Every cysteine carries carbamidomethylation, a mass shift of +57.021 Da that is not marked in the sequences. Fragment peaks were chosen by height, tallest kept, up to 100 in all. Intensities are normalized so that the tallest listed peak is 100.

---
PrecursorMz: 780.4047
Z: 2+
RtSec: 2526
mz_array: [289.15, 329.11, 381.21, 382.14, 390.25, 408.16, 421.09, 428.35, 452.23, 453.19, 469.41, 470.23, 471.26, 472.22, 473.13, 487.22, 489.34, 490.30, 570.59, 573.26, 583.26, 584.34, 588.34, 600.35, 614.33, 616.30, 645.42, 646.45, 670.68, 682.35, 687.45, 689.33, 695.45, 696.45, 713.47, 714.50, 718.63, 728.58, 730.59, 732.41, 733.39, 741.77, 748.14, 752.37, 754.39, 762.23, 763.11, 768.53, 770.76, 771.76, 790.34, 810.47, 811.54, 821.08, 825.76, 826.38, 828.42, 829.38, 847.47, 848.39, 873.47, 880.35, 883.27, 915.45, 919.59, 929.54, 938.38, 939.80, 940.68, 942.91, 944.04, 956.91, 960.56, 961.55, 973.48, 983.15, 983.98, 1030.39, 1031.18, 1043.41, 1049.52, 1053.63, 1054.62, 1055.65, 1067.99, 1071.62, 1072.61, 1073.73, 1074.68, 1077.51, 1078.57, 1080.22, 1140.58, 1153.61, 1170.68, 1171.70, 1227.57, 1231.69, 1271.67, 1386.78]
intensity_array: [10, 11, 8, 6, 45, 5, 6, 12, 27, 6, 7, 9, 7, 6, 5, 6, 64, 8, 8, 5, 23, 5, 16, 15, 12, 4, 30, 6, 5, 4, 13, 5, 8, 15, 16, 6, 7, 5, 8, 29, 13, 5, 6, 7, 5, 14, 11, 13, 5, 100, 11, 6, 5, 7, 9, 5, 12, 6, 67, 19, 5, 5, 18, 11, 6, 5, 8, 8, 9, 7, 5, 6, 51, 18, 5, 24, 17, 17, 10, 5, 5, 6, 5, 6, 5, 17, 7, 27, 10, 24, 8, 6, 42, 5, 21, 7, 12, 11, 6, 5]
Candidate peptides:
  QAESALLDSGVVTNR (prob. 99%)
Formula: C64H110N20O25; Share of listed intensity explained: 57%; Bond coverage: 10 of 14; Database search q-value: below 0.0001; Source protein: Serine hydroxymethyltransferase (glyA, U1FBK2); Order not fixed by the main ion series: Q1-E3, S4-A5, N14-R15
Fragment annotation: 771.76 precursor-H2O^2+, 847.47 y8, 489.34 y4, 960.56 y9, 390.25 y3, 645.42 y6, 732.41 y7, 1073.73 y10, 583.26 b6-NH3, 1170.68 b12, 848.39 y8 13C, 961.55 y9 13C, 1071.62 b11, 588.34 y5, 713.47 b7, 600.35 b6, 696.45 b7-NH3, 733.39 y7 13C, 828.42 b8, 915.45 b9, 1231.69 y12, 329.11 b3, 1074.68 y10 13C, 289.15 y2, 470.23 b5-NH3, 490.30 y4 13C, 695.45 b7-H2O, 1171.70 b12 13C, 1072.61 b11 13C, 1053.63 b11-H2O, 487.22 b5, 646.45 y6 13C, 1055.65 y10-H2O, 810.47 b8-H2O, 1271.67 b13, 584.34 b6-NH3 13C, 1153.61 b12-NH3

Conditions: Organism of origin: Cutibacterium granulosum DSM 20700. The proteins were cleaved with trypsin. MS/MS on Orbitrap Fusion Lumos, fragmentation by CID. The fragment scans are low resolution (about ±0.5 m/z).